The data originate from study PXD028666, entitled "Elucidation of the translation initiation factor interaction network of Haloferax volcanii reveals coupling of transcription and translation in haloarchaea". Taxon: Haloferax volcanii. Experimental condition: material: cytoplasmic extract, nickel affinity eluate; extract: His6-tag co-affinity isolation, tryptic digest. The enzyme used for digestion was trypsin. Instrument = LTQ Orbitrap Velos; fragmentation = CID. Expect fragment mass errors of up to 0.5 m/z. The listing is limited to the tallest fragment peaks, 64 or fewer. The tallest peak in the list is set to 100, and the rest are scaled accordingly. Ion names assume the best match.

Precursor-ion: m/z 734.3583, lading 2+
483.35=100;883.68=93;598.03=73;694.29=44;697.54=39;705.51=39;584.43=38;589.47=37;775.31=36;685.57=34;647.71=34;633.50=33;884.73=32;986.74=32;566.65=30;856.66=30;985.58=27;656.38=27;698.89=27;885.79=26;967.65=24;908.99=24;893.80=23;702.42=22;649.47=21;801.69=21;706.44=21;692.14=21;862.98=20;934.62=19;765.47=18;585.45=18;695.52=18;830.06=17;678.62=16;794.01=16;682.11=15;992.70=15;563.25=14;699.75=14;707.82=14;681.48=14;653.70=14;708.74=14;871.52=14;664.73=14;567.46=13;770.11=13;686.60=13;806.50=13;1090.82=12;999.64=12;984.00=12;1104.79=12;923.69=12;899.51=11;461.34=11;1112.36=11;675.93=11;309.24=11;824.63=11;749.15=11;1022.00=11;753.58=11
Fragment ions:
mz,ion
483.35,y4
584.43,y5 +T
697.54,y6 +L
883.68,y8 +GE
598.03,y11^2+ +PDV
633.50,y12^2+ +A
985.58,b10
967.65,b10-H2O
884.73,y8 M+1
Leading candidate: SDAPDVGELTPPNR
ID confidence: 90%
Formula: C61H98N18O24
Calculated mass: 1466.7001 Da
Mass error: +1.3 ppm
Intensity explained: 31%
Order not shown by the fragments: S1-D2, P4-V6, G7-E8, P11-R14